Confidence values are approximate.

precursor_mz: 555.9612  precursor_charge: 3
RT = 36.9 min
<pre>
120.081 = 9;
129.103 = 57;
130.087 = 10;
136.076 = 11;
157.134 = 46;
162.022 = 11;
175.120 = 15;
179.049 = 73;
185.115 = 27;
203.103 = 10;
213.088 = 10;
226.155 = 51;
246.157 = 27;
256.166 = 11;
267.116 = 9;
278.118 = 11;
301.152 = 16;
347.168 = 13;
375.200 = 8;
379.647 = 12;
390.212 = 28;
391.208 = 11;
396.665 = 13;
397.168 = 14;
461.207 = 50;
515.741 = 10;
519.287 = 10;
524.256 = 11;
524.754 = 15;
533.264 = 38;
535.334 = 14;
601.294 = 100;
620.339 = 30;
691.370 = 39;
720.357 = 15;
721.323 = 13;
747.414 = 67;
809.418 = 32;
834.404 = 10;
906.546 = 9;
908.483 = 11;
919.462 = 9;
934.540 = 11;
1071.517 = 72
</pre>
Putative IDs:
1) ALANPKPEIMPEEAR: 99%
Mods: none | Chemical formula: C72H120N20O23S | Monoisotopic mass: 1664.8556 Da | Intensity explained: 29% | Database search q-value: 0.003 | Species: Brucella abortus | Cleavage: one end was not made by the enzyme | Residues whose order the peaks leave open: A1-A3, N4-K6, P7-I9, P11-E12
Ions assigned: y1 (175.120) | y2 (246.157) | y3 (375.200) | y5 (601.294) | y5++ (301.152) | y9 (1071.517) | b3 (256.166) | b9 (934.540) | a2 (157.134) | a9 (906.546)

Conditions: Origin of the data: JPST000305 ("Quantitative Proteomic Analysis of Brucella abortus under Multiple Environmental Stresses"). The analysed material came from Brucella abortus. The sample: strain: 104-M; material: cells. Protease: trypsin. Instrument of acquisition: Q Exactive.